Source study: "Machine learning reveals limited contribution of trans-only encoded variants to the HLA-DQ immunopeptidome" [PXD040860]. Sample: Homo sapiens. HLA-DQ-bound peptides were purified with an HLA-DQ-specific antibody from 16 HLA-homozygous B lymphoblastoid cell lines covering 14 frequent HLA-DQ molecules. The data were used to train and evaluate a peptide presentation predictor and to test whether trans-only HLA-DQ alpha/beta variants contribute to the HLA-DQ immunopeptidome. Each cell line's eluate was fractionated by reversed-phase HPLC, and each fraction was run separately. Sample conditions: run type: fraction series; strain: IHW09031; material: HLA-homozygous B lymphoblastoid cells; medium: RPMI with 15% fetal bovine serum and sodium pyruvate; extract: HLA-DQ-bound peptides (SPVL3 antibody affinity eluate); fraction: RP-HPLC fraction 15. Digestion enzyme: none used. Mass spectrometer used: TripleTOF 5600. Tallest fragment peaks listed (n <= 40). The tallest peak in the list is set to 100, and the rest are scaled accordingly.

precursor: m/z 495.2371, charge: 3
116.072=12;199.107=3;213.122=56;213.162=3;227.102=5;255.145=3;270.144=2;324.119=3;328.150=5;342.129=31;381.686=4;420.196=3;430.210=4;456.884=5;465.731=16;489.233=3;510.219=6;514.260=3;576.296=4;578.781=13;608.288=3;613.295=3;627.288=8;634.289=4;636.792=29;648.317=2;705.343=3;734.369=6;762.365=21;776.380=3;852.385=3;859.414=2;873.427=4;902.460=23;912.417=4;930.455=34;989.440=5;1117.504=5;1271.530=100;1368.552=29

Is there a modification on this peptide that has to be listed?
No.

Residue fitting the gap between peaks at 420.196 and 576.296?
With a residue mass of 156.101, arginine (R) matches the gap of 156.100.

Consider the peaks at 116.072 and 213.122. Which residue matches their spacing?
The separation is 97.050, consistent with proline (P) at residue mass 97.053.

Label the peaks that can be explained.
116.072 = y1 | 199.107 = internal EP-CO | 213.122 = y2 | 227.102 = internal EP | 324.119 = internal PED-H2O | 328.150 = y3 | 342.129 = internal PED | 381.686 = b8^2 | 420.196 = b5 | 430.210 = b9^2 | 465.731 = b10^2 | 489.233 = parent-H2O^3 | 510.219 = internal PAPED | 514.260 = b11^2 | 576.296 = b6 | 578.781 = b12^2 | 627.288 = b13-H2O^2 | 636.792 = y12^2 | 705.343 = y14-NH3^2 | 734.369 = a8 | 762.365 = b8 | 859.414 = b9 | 902.460 = a10 | 912.417 = b10-H2O | 930.455 = b10

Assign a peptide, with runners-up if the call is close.
GPGAHRGEPAPEDPP
Confidence: almost certain

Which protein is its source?
Tumor necrosis factor alpha-induced protein 3 (TNFAIP3, P21580), residues 744 to 758.

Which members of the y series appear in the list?
y1, y2, y3 and y12.

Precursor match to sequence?
Computed m/z 495.2357, giving +2.9 ppm error.